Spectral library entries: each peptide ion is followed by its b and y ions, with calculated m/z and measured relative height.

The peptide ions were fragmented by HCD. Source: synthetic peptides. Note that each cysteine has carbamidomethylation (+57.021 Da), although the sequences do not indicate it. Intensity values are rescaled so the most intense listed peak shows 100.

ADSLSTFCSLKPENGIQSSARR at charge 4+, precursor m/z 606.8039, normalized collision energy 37
175.119 22 y1
187.071 33 b2
274.103 19 b3
288.664 2 y5^2+
352.694 2 y6^2+
405.546 2 y11^3+
437.746 3 y8^2+
494.768 12 y9^2+
559.289 10 y10^2+
568.293 14 y15^3+
576.321 4 y5
607.815 100 y11^2+
617.316 20 y16^3+
650.999 9 y17^3+
671.863 33 y12^2+
680.009 16 y18^3+
704.380 3 y6
717.704 3 y19^3+
728.405 24 y13^2+
771.921 51 y14^2+
851.936 43 y15^2+
874.485 2 y8
925.471 21 y16^2+
975.994 10 y17^2+
988.528 3 y9
1019.510 14 y18^2+
1214.624 5 y11

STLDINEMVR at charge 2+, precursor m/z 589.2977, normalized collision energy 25
175.119 16 y1
189.087 49 b2
274.187 7 y2
302.171 6 b3
381.202 3 y6^2+
405.228 11 y3
417.198 33 b4
495.258 41 y8^2+
530.282 7 b5
534.270 15 y4
545.782 6 y9^2+
648.313 75 y5
761.397 44 y6
773.368 1 b7
876.424 100 y7
989.508 63 y8

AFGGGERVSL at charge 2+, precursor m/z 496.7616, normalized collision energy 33
132.102 2 y1
219.113 11 b2
219.134 3 y2
276.134 2 b3
318.202 1 y3
330.687 1 y6^2+
333.156 1 b4
359.198 1 y7^2+
387.709 1 y8^2+
461.243 2 y9^2+
474.303 3 y4
603.346 2 y5
660.367 5 y6
675.321 2 b7
717.389 15 y7
774.410 100 y8
861.421 1 b9
921.479 3 y9